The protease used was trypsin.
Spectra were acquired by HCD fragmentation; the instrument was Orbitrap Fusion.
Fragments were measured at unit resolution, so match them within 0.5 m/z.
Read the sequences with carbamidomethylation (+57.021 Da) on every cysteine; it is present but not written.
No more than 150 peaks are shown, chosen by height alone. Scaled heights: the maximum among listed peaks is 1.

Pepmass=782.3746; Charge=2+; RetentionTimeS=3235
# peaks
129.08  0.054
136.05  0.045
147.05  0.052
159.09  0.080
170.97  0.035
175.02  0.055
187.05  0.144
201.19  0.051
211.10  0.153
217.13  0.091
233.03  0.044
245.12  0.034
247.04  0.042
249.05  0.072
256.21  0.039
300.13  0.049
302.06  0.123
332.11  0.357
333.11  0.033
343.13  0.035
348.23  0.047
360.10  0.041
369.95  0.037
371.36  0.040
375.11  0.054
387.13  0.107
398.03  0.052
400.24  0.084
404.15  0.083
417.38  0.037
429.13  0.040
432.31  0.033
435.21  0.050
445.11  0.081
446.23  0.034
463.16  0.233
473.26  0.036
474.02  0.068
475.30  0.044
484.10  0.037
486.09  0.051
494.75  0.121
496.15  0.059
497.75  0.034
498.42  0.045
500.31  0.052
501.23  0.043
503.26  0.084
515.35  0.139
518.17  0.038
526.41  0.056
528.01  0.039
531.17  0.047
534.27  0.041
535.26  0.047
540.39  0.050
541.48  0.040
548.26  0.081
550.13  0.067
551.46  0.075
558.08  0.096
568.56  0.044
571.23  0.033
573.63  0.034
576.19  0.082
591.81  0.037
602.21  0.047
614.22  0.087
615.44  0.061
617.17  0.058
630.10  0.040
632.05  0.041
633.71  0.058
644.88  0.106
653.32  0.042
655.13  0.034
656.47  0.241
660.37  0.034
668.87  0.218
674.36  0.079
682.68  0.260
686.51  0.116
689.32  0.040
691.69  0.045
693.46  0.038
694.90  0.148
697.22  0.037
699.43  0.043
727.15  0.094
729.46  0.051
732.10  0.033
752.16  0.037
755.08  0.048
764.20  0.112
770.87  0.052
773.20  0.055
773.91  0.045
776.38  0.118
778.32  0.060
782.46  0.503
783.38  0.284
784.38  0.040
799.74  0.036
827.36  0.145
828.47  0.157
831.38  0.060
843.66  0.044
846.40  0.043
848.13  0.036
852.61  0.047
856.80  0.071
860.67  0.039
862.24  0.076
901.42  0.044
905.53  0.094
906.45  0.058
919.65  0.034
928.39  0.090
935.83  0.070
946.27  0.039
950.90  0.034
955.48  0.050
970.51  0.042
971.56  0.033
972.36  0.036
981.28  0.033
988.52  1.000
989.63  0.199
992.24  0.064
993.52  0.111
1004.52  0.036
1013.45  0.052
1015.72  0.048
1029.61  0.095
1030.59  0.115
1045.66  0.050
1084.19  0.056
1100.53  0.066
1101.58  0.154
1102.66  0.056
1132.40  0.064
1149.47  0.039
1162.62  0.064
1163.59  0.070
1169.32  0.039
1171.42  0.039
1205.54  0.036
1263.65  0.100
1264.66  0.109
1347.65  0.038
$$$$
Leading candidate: TDDMLPICDKLDK 0.99
Theoretical neutral mass: 1562.7320 Da; Matched intensity: 26%; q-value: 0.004; Order not fixed by the main ion series: T1-D2, P6-I7, L11-D12
Explained peaks:
mz,ion
147.05,y1
217.13,b2
245.12,y2-NH3
332.11,b3
375.11,y3
435.21,a4
445.11,b4-H2O
463.16,b4
494.75,y8^2
503.26,y4
548.26,a5
558.08,b5-H2O
576.19,b5
778.32,y6
928.39,b8-H2O
946.27,b8
970.51,y8-H2O
988.52,y8
989.63,y8 M+1
1101.58,y9
1102.66,y9 M+1
1171.42,b10-H2O
1347.65,y11